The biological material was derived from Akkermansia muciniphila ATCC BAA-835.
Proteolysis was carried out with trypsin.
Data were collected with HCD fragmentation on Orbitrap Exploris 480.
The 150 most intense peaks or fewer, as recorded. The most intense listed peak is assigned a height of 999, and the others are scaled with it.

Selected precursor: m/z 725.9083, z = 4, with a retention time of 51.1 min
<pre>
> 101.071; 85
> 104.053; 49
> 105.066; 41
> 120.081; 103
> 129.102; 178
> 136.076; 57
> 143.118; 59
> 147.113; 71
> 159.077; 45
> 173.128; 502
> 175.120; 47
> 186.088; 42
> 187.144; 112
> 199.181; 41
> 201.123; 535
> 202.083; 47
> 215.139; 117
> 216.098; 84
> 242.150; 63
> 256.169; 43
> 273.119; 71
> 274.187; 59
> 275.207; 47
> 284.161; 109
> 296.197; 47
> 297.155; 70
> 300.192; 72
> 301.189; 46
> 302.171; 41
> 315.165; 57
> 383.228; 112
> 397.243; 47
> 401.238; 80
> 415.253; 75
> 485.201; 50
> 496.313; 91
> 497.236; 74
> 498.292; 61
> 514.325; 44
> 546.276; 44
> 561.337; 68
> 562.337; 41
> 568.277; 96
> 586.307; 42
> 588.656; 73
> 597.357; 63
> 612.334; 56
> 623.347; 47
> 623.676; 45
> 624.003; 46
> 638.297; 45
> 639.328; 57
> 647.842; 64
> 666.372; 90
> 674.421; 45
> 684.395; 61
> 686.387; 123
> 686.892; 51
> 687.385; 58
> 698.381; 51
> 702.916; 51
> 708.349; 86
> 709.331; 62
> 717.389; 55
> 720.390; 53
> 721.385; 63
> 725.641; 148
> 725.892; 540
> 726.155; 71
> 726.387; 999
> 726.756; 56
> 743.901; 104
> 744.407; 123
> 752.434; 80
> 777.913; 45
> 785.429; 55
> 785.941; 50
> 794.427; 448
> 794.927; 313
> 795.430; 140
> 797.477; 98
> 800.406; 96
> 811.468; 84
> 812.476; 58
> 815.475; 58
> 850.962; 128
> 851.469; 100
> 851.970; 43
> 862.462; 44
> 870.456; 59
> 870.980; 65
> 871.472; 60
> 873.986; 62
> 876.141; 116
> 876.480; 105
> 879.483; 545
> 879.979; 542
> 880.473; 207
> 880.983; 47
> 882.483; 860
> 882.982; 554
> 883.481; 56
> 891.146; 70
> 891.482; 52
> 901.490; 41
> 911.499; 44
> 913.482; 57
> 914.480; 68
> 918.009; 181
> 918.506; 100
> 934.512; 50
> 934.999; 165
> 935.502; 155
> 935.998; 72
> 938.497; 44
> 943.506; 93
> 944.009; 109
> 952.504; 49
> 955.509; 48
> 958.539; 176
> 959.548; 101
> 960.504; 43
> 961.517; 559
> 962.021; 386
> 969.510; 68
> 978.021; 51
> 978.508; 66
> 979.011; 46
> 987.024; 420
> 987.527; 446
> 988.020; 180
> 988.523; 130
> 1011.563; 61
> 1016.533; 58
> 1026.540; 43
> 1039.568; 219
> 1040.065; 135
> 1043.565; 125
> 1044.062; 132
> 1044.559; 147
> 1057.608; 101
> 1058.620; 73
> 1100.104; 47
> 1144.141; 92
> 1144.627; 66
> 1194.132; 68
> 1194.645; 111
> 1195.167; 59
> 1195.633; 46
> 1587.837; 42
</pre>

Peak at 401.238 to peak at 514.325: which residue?
Gap: 113.087 | Match: leucine or isoleucine (L/I) | Residue mass: 113.084

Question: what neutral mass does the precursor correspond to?
The neutral mass is 2899.604 Da, from (m/z − 1.00728) × 4.

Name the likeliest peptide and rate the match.
SLVTITSLISQGITDNSLVFHLQSAKK [0.99]

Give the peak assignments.
imm(Q) (101.071), imm(F) (120.081), y1-H2O (129.102), y1 (147.113), internal SA (159.077), a2 (173.128), internal QG (186.088), internal TI-CO (187.144), b2 (201.123), internal NS (202.083), internal TI (215.139), internal SQ (216.098), internal LQ (242.150), internal SQG (273.119), y2 (275.207), internal ITS-H2O (284.161), internal NSL-H2O (297.155), b3 (300.192), internal ITS (302.171), internal NSL (315.165), b4-H2O (383.228), y7-H2O++ (397.243), b4 (401.238), internal VTIT (415.253), b5-H2O (496.313), b5 (514.325), y5 (561.337), y5 13C (562.337), b6-H2O (597.357), y6 (674.421), b7-H2O (684.395), y12++ (686.387), y12++ 13C (686.892), y13++ (743.901), y13++ 13C (744.407), y14-H2O++ (785.429), y14++ (794.427), y14++ 13C (794.927), y14++ 13C2 (795.430), b8-H2O (797.477), y7 (811.468), y7 13C (812.476), b8 (815.475), y15++ (850.962), y15++ 13C (851.469), y15++ 13C2 (851.970), y16-H2O++ (870.456), y16-NH3++ (870.980), y16++ (879.483), y16++ 13C (879.979), y16++ 13C2 (880.473), y16++ 13C3 (880.983), y17-H2O++ (934.512), y17-NH3++ (934.999), y17-NH3++ 13C (935.502), y17-NH3++ 13C2 (935.998), y17++ (943.506), y17++ 13C (944.009), y8 (958.539), y8 13C (959.548), y18-H2O++ (978.021), y18-NH3++ (978.508), y18-NH3++ 13C (979.011), y18++ (987.024), y18++ 13C (987.527), y18++ 13C2 (988.020), y18++ 13C3 (988.523), y19++ (1043.565), y19++ 13C (1044.062), y19++ 13C2 (1044.559), y9 (1057.608), y9 13C (1058.620), y20++ (1100.104), y22++ (1194.132), y14 (1587.837)

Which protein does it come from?
Carboxymuconolactone decarboxylase (Amuc_1806, B2UN13), residues 47 to 73.

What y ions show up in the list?
y1, y2, y5, y6, y7, y8, y9, y12, y13, y14, y15, y16, y17, y18, y19, y20 and y22.

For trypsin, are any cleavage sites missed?
Number missed: 1, directly after K26.

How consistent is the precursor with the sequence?
By calculation the m/z is 725.9077, which means an error of +0.8 ppm.